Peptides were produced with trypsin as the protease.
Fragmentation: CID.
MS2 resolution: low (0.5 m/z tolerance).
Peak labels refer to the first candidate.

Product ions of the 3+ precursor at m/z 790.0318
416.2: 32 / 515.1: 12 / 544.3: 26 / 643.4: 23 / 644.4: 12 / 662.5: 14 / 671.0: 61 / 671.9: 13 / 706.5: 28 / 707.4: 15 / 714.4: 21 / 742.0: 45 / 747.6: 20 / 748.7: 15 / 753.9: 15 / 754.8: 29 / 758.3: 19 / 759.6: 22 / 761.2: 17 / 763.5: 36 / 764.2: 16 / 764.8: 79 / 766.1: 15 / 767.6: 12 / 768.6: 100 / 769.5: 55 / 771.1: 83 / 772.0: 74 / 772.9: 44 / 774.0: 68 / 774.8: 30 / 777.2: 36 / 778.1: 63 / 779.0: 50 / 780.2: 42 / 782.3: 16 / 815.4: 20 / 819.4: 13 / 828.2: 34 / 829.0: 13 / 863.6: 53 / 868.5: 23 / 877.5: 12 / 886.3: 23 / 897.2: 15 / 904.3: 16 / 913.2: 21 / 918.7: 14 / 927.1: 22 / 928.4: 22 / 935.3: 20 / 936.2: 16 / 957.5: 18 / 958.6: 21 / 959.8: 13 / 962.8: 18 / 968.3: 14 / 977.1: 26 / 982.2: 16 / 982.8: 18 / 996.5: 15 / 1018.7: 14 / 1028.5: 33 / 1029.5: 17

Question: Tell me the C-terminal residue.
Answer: R, that is, arginine.

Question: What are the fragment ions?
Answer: {"y4": 416.2, "y5": 544.3, "y7": 714.4, "y9": 868.5, "y14++": 671.0, "y15++": 706.5, "y16++": 742.0, "y19++": 863.6, "b6": 643.4, "b8": 815.4, "b10": 957.5, "b11": 1028.5, "b20++": 913.2, "b21++": 977.1, "y18++ or b18++": 828.2, "b6 isotope": 644.4, "b11 isotope": 1029.5}

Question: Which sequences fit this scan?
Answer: GEQEAQATAAAGEGDNGPGLQGPSR, 0.99